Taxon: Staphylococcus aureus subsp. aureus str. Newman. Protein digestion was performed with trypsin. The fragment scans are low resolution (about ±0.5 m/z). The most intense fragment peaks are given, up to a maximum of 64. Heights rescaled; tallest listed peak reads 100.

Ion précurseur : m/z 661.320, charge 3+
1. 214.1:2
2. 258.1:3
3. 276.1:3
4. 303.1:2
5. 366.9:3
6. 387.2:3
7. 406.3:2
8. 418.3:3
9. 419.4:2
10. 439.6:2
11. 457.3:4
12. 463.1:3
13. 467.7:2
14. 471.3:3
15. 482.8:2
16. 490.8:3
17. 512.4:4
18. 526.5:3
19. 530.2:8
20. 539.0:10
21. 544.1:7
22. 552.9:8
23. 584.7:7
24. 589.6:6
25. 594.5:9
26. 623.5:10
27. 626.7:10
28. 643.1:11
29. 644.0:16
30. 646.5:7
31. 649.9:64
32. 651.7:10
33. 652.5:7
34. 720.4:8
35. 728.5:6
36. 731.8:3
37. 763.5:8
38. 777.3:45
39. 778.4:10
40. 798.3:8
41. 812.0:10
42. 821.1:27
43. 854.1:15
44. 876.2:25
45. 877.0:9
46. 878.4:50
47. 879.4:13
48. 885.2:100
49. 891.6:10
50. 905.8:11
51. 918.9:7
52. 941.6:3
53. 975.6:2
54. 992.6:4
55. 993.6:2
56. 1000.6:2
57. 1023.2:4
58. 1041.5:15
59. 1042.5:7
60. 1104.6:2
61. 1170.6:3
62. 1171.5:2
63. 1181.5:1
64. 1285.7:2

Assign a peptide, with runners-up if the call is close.
NVKDKINEYTGSNNEEK, probability 99%

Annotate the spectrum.
ion	m/z
b2	214.1
y2-H2O	258.1
y2	276.1
y3-H2O	387.2
b4	457.3
b8++	471.3
b9++	552.9
b10-H2O++	594.5
y11++	643.1
y6	720.4
y13++	763.5
y7	777.3
y7 isotope	778.4
y14-H2O++	812.0
y14++	821.1
b15++	854.1
y15-H2O++	876.2
y8	878.4
y8 isotope	879.4
y15++	885.2
b8	941.6
y9	1041.5
y9 isotope	1042.5
b9	1104.6
y10	1170.6
y10 isotope	1171.5

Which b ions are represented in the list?
b2, b4, b8, b9 and b15.